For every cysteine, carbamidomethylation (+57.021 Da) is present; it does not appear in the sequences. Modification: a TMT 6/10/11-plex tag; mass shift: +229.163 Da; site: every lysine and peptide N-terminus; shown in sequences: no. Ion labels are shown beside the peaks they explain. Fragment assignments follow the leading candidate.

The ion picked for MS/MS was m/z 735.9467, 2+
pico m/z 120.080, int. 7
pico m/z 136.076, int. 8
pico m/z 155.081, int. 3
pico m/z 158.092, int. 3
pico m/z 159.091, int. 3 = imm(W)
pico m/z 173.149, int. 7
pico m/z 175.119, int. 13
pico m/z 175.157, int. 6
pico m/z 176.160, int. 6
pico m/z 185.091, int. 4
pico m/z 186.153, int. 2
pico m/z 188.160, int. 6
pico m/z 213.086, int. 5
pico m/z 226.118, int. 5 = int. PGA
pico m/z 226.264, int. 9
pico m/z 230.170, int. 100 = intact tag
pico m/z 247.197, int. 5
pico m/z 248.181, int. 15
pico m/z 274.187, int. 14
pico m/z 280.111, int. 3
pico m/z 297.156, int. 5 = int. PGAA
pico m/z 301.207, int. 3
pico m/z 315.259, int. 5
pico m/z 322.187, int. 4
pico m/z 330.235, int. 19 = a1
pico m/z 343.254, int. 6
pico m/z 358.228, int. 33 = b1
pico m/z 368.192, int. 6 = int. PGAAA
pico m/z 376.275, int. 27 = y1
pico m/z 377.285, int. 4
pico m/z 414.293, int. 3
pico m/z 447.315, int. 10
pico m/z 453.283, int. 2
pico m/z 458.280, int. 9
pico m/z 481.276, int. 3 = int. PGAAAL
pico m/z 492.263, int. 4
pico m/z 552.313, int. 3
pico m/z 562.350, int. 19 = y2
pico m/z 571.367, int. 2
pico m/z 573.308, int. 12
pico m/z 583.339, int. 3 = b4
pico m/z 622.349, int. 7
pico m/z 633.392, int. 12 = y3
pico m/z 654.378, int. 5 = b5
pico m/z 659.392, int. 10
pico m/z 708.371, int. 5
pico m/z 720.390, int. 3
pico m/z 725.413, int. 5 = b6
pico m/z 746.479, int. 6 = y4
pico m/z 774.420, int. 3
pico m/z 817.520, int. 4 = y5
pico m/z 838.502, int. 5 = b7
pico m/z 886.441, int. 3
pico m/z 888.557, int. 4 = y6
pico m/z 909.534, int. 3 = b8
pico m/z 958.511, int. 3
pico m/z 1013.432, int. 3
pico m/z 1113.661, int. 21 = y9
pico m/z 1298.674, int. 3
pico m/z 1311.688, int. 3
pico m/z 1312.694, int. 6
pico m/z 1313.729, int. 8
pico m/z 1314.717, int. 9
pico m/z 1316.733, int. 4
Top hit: QPGAAALAWK
Match confidence: 99%
Other contenders: none close
Formula: C63[13C]8H113N15[15N]2O16 | Calculated mass: 1469.8760 Da | Mass error: +1.9 ppm | Cleavages seen: 7 of 9 | Protein: Trimeric intracellular cation channel type B (TMEM38B, Q9NVV0) | Precursor neutral mass: 1469.879 Da | Residues whose order the peaks leave open: P2-A4

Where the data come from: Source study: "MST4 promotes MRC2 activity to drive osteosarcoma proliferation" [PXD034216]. Organism of origin: Homo sapiens. Recorded for this sample: strain: SaOS-2; material: osteosarcoma cells; tmt mix: MST4 overexpression and empty vector control, three replicates each. The enzyme used for digestion was trypsin. Setup: Orbitrap Fusion, HCD.